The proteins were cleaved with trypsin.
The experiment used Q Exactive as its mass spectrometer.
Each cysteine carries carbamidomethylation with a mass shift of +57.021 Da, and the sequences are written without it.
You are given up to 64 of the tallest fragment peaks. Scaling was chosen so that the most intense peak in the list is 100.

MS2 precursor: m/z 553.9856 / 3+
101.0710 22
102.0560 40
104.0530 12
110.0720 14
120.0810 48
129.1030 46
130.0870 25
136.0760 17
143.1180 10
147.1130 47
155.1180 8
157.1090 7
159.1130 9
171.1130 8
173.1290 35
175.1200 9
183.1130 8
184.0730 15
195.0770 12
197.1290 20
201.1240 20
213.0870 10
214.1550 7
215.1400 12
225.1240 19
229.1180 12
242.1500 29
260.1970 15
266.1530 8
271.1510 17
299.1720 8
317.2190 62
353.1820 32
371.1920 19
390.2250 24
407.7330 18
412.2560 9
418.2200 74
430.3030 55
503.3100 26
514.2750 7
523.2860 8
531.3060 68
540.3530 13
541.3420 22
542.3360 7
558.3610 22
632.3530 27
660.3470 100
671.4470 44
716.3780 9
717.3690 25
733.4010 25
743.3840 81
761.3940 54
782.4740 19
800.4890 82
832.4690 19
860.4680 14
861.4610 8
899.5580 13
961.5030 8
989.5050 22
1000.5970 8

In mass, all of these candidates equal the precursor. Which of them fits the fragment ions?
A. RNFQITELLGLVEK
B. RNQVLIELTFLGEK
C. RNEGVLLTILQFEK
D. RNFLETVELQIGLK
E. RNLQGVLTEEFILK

Candidate D: RNFLETVELQIGLK. b and y ions matched to peaks: 3 for A, 2 for B, 2 for C, 18 for D and 3 for E.

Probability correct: 0.99
Ion assignments: 147.1130 is y1, 260.1970 is y2, 317.2190 is y3, 159.1130 is y3(2+), 430.3030 is y4, 558.3610 is y5, 671.4470 is y6, 800.4890 is y7, 899.5580 is y8, 1000.5970 is y9, 271.1510 is b2, 418.2200 is b3, 531.3060 is b4, 266.1530 is b4(2+), 660.3470 is b5, 761.3940 is b6, 860.4680 is b7, 989.5050 is b8, 129.1030 is y1-H2O, 130.0870 is y1-NH3, 782.4740 is y7-H2O, 514.2750 is b4-NH3, 743.3840 is b6-H2O, 390.2250 is a3, 503.3100 is a4, 632.3530 is a5, 733.4010 is a6, 832.4690 is a7, 143.1180 is int(IG-CO), 171.1130 is int(IG), 173.1290 is int(TV-CO), 183.1130 is int(TV-H2O), 201.1240 is int(TV), 214.1550 is int(LQ-CO), 229.1180 is int(VE), 242.1500 is int(LQ), 299.1720 is int(QIG), 353.1820 is int(ELQ-H2O), 371.1920 is int(ELQ), 412.2560 is int(LQIG), 101.0710 is imm. Q, 102.0560 is imm. E, 120.0810 is imm. F